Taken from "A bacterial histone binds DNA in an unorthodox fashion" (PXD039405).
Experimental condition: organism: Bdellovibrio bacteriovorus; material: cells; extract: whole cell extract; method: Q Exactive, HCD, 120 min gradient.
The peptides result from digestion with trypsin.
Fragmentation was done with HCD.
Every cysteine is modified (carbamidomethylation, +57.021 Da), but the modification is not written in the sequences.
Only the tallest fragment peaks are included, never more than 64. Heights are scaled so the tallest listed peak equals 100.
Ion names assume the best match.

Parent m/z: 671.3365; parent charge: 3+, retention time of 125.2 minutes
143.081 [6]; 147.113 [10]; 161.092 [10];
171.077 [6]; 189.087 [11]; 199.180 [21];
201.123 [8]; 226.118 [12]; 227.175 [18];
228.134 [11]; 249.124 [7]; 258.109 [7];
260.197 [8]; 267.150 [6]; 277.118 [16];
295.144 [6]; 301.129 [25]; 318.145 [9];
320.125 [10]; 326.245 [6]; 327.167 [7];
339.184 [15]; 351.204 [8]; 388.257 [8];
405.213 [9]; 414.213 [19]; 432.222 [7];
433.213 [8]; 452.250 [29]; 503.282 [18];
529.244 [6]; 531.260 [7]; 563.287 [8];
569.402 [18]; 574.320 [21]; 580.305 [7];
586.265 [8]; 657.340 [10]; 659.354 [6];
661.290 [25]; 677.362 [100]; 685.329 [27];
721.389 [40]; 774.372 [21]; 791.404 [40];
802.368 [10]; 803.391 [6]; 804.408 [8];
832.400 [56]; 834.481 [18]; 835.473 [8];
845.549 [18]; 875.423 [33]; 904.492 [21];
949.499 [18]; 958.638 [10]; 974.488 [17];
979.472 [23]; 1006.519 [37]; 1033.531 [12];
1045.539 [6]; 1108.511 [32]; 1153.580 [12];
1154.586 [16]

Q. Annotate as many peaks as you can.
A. 147.113 = y1+ | 351.204 = y3+ | 452.250 = y4+ | 580.305 = y5+ | 677.362 = y6+ | 339.184 = y6++ | 791.404 = y7+ | 904.492 = y8+ | 1033.531 = y9+ | 301.129 = b2+ | 414.213 = b3+ | 529.244 = b4+ | 586.265 = b5+ | 685.329 = b6+ | 832.400 = b7+ | 979.472 = b8+ | 1108.511 = b9+ | 563.287 = y5-NH3+ | 659.354 = y6-H2O+ | 774.372 = y7-NH3+ | 657.340 = a6+ | 804.408 = a7+ | 226.118 = internal PQ | 228.134 = internal LN | 249.124 = internal FE-CO | 267.150 = internal FF-CO | 277.118 = internal FE | 295.144 = internal FF | 327.167 = internal PQT

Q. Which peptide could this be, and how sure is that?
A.
1. YHLN(deam)GVFFELNPQTGFK: 98%

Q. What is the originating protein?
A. Beta sliding clamp (dnaN, Q6MRS0, Bdellovibrio bacteriovorus), residues 152 to 168.

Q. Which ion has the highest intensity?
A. The signal at m/z 677.362 is annotated y6+: the last 6 residues (PQTGFK), charge 1+.

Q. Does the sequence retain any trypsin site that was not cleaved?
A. Missed cleavages: none.

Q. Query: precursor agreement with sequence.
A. Calc. m/z 671.3353, error +1.8 ppm.